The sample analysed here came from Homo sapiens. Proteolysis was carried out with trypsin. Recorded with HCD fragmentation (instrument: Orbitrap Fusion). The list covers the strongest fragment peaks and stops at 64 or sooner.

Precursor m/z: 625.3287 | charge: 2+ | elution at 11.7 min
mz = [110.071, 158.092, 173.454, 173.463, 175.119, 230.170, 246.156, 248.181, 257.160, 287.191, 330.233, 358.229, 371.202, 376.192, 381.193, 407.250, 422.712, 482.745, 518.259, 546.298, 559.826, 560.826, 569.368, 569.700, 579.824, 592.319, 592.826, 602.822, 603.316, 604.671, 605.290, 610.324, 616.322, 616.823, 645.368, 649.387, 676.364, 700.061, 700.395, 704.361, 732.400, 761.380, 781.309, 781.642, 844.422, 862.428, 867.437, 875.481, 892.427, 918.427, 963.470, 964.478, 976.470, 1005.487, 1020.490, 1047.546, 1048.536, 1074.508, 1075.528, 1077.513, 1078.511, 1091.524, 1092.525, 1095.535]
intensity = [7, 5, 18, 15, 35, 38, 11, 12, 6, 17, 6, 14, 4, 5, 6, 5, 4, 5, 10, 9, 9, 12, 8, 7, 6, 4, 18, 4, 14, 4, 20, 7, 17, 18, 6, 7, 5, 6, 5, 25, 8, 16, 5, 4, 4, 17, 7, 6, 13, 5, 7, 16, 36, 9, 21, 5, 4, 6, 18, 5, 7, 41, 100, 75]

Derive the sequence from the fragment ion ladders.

Neutral precursor mass: 1248.643 Da, from m/z 625.3287 at charge 2+.

y series from the C-terminal end, starting value H2O + H+ (19.018):
y1 175.119: +156.101 = R
y(n) 546.298: +371.179 = a gap, not read here
y(n) 645.368: +99.070 = V
y(n) 732.400: +87.032 = S
y(n) 892.427: +160.027 = C(+57.02)
y(n) 963.470: +71.043 = A
Last y -> MH+ (whole peptide): 286.18 = G with the terminal +229.16

The b series is read from the N-terminus and starts from a proton (1.007):
b1 287.191: +286.184 = G with the terminal +229.16
b2 358.229: +71.038 = A
b3 518.259: +160.030 = C(+57.02)
b4 605.290: +87.031 = S
b5 704.361: +99.071 = V
b6 761.380: +57.019 = G
b7 862.428: +101.048 = T
b8 976.470: +114.042 = N
From the end of the b ladder to the whole peptide (MH+, less water): 255.17 = possibly R + V

Between the cleavages of b 976.470 and y 175.119, by the precursor mass: 99.07 = V

Result: [TMT6plex]-GAC[Carbamidomethyl]SVGTNVR, 1248.645 Da (calculated).

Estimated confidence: almost certain
Matched peaks:
158.092  y1-NH3
175.119  y1
230.170  whole tag
257.160  y2-NH3
287.191  b1
330.233  a2
358.229  b2
371.202  y3-NH3
518.259  b3
546.298  y5
605.290  b4
616.322  prec-H2O(2+)
616.823  prec-H2O(2+) isotope
645.368  y6
676.364  a5
704.361  b5
732.400  y7
761.380  b6
844.422  b7-H2O
862.428  b7
892.427  y8
963.470  y9
976.470  b8
Probable co-eluting peptide: [TMT6plex]-GPPPAPEGGSR (2+), giving y4 376.192, b5 649.387, y9 867.437, b7 875.481, y10 964.478